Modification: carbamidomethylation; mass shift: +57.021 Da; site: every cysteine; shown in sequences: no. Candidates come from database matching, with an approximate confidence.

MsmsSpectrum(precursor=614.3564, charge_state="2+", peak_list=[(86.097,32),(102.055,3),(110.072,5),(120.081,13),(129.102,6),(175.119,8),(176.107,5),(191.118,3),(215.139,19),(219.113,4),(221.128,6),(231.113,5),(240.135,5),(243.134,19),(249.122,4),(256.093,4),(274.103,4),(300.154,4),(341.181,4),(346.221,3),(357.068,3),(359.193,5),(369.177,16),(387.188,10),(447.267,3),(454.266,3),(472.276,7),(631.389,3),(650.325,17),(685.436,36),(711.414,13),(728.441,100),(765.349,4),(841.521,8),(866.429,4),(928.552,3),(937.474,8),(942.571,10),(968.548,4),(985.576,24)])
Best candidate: KEELVAASPRK
Match confidence: 0.60
Other candidates: other (0.40)
Measured neutral mass: 1226.698 Da
Matched peaks:
728.441  y7
841.521  y8
387.188  b3
129.102  y1-H2O
711.414  y7-NH3
240.135  b2-H2O
369.177  b3-H2O
359.193  a3
215.139  int EL-CO
243.134  int EL
86.097  immonium L/I
102.055  immonium E

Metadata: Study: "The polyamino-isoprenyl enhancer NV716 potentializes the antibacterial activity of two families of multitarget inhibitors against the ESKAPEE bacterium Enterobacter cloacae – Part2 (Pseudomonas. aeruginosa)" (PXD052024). Sampled organism(s): Pseudomonas aeruginosa BWHPSA046. Sample conditions: strain: PAO1; material: total cell lysate; extract: streptavidin enrichment of desthiobiotin-clicked proteins. Peptides were produced with trypsin as the protease. Tandem mass spectra were obtained on Q Exactive Plus. Note that fragments of known charge are reported as if singly charged.